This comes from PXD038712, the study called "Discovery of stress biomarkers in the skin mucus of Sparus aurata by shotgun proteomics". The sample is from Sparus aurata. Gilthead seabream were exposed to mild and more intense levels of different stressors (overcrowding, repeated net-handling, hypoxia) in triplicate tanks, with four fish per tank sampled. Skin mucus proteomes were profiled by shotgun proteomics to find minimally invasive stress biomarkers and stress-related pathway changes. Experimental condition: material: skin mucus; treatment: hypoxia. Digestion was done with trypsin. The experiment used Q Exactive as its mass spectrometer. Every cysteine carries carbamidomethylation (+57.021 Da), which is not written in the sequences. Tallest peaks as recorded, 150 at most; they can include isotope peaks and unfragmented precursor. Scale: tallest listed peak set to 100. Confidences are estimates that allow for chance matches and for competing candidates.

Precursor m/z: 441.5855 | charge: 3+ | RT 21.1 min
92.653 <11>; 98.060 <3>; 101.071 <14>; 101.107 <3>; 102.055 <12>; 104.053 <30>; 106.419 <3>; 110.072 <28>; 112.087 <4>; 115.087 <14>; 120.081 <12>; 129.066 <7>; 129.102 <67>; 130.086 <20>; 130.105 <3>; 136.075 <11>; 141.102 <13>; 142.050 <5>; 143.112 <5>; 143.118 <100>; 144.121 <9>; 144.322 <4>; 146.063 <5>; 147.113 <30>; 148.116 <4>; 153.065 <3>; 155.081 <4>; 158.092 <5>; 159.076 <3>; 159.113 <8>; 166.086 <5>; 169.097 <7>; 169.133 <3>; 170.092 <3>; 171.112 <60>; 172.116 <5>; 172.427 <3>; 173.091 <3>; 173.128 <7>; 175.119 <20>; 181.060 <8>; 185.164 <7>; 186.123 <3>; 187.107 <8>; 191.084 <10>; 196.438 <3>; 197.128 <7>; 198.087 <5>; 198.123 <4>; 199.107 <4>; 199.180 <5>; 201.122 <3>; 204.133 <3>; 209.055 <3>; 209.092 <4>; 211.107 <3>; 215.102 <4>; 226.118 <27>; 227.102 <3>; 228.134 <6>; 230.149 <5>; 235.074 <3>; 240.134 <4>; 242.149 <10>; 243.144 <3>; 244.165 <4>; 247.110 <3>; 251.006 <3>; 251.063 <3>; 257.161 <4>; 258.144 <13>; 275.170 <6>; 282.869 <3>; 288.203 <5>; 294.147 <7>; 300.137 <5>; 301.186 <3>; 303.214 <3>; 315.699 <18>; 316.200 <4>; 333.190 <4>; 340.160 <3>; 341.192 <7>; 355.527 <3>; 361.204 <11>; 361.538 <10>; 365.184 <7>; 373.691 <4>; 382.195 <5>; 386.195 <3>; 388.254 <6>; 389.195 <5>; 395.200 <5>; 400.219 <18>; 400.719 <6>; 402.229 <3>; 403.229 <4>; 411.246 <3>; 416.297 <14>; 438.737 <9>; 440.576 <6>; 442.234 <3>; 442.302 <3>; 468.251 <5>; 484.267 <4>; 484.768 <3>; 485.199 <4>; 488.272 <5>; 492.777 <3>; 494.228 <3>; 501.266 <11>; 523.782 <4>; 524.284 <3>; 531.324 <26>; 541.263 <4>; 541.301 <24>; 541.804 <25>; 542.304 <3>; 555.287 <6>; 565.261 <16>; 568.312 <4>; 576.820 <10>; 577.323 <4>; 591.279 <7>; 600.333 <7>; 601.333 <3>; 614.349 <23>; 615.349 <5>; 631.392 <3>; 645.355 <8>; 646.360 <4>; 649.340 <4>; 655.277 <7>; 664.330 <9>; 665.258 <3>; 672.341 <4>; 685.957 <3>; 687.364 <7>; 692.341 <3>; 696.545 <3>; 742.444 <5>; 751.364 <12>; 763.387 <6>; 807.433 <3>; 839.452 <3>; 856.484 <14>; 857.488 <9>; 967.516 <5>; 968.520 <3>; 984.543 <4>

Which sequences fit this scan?
GLAPQNKPELQK, 99%

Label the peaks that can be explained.
y_1 147.11; y_2 275.17; y_3 388.25; y_5 614.35; y_6 742.44; y_7 856.48; y_8 984.54; y_8 2+ 492.78; y_9 2+ 541.30; y_9 3+ 361.20; y_10 2+ 576.82; b_2 171.11; b_3 242.15; b_9 2+ 468.25; y_1-H2O 129.10; y_1-NH3 130.09; y_2-H2O 257.16; y_2-NH3 258.14; y_7-NH3 839.45; y_8-NH3 967.52; y_8-NH3 2+ 484.27; y_10-NH3 2+ 568.31; a_2 143.12; int(PQN) 340.16; Q immonium 101.07; K immonium 101.11; E immonium 102.06; y_1-H2O M+1 130.11; a_2 M+1 144.12; y_1 M+1 148.12; b_2 M+1 172.12; y_9 3+ M+1 361.54; y_8-NH3 2+ M+1 484.77; y_9 2+ M+1 541.80; y_9 2+ M+2 542.30; y_10 2+ M+1 577.32; y_5 M+1 615.35; y_7 M+1 857.49; y_8-NH3 M+1 968.52